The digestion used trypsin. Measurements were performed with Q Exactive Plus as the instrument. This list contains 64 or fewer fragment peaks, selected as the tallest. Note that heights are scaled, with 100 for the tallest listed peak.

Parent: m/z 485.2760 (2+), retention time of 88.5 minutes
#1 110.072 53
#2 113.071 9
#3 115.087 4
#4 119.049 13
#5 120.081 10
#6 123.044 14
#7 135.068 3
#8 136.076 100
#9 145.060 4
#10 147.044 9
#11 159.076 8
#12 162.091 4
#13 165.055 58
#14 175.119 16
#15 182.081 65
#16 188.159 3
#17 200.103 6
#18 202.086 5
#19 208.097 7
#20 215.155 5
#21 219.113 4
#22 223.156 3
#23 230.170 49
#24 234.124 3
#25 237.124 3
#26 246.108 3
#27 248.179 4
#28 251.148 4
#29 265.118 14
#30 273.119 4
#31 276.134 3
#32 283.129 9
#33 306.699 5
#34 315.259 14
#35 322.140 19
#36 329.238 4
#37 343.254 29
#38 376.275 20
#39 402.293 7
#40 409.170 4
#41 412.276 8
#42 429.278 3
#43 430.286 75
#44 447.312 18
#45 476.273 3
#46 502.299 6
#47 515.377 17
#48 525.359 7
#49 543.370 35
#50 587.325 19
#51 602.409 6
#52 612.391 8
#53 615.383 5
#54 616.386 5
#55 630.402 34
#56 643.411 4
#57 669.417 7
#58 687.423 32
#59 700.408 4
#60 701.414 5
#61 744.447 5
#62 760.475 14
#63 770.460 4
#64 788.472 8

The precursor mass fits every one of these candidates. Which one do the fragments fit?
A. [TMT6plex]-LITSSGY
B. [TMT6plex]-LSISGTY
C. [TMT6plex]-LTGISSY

Best fit: B

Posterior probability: 99%
Fragment ions: 182.081 = y(1), 283.129 = y(2), 343.254 = b(1), 430.286 = b(2), 543.370 = b(3), 630.402 = b(4), 687.423 = b(5), 788.472 = b(6), 265.118 = y(2)-H2O, 322.140 = y(3)-H2O, 409.170 = y(4)-H2O, 412.276 = b(2)-H2O, 525.359 = b(3)-H2O, 612.391 = b(4)-H2O, 669.417 = b(5)-H2O, 770.460 = b(6)-H2O, 315.259 = a(1), 402.293 = a(2), 515.377 = a(3), 602.409 = a(4), 760.475 = a(6), 476.273 = precursor-H2O^2, 145.060 = SG internal, 159.076 = GT internal, 246.108 = SGT internal, 136.076 = imm(Y), 230.170 = whole tag